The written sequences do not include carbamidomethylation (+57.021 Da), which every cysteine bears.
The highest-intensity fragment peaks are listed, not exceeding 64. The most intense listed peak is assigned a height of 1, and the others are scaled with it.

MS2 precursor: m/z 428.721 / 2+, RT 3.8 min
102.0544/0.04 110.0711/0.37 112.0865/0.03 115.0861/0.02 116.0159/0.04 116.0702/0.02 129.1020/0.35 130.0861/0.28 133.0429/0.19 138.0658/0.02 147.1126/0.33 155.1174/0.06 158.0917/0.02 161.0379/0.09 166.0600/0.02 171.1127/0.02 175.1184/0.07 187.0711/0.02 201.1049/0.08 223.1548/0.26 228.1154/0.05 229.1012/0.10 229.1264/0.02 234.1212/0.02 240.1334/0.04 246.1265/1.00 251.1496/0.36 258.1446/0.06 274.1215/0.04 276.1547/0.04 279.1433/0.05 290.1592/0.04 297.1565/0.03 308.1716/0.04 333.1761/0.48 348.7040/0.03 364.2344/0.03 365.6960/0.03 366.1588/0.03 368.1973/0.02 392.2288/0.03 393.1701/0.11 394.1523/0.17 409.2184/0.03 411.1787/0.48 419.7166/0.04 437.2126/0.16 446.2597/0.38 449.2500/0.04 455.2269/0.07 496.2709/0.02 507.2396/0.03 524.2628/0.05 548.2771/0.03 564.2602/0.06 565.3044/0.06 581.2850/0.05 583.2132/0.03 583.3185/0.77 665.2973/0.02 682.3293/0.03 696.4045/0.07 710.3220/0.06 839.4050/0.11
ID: CIHIGEK (secure)
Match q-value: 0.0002
Neutral mass: 855.427 Da
Order not fixed by the main ion series: none
Assigned peaks:
ion	m/z
imm(E)	102.0544
imm(H)	110.0711
y(1)-18	129.1020
y(1)-17	130.0861
a(1)	133.0429
y(1)	147.1126
int(IG)	171.1127
int(GE)	187.0711
int(IH-28)	223.1548
a(2)	246.1265
int(IH)	251.1496
y(2)-18	258.1446
b(2)	274.1215
y(2)	276.1547
int(HIG)	308.1716
y(3)	333.1761
y(6)^2	348.7040
int(IHI)	364.2344
b(3)-18	393.1701
b(3)	411.1787
prec-18^2	419.7166
int(HIGE)	437.2126
y(4)	446.2597
a(4)	496.2709
b(4)	524.2628
y(5)-18	565.3044
b(5)	581.2850
y(5)	583.3185
a(6)	682.3293
y(6)	696.4045
b(6)	710.3220

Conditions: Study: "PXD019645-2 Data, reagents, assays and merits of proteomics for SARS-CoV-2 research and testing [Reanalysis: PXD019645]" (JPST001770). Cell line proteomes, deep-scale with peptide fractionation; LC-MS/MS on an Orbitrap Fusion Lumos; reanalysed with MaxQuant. The peptides result from digestion with trypsin. The experiment used Orbitrap Fusion Lumos as its mass spectrometer.